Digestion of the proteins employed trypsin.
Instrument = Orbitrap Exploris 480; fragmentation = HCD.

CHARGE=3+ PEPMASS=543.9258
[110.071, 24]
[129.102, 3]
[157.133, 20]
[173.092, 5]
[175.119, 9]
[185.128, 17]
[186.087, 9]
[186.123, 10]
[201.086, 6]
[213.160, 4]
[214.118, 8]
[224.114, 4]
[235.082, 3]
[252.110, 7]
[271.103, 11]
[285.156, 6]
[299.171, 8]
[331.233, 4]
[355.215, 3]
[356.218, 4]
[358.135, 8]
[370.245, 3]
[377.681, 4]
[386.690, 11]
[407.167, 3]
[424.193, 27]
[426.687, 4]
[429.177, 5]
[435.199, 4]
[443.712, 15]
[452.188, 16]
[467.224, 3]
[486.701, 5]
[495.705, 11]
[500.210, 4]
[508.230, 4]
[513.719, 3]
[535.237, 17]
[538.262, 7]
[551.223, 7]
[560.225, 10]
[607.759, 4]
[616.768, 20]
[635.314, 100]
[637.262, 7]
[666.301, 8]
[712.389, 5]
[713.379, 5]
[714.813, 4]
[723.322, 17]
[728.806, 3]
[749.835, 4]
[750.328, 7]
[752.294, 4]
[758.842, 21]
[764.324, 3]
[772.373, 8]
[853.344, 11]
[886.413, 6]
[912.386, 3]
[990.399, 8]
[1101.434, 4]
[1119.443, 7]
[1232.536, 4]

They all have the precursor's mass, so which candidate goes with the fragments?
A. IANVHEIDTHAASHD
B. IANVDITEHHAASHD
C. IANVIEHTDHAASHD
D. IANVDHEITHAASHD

IANVIEHTDHAASHD, listed as C. The number of matched b and y ions is 13 for A, 13 for B, 18 for C and 12 for D.

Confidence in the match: confident, 99%
Assignments:
y2 +HD 271.103
y3 +S 358.135
y4 +A 429.177
y5 +A 500.210
y6 +H 637.262
y7 +D 752.294
y8 +T 853.344
y9 +H 990.399
y9(2+) 495.705
y10 +E 1119.443
y10(2+) 560.225
y11 +I 1232.536
y11(2+) 616.768
y12(2+) +V 666.301
y13(2+) +N 723.322
y14(2+) +A 758.842
b2 +IA 185.128
b3 +N 299.171
y9-H2O(2+) 486.701
y10-H2O 1101.434
y10-H2O(2+) 551.223
y11-H2O(2+) 607.759
y13-NH3(2+) 714.813
y14-H2O(2+) 749.835
y14-NH3(2+) 750.328
a2 157.133
internal AN 186.087
internal NV-CO 186.123
internal VI 213.160
internal NV 214.118
internal ANV 285.156
immonium H 110.071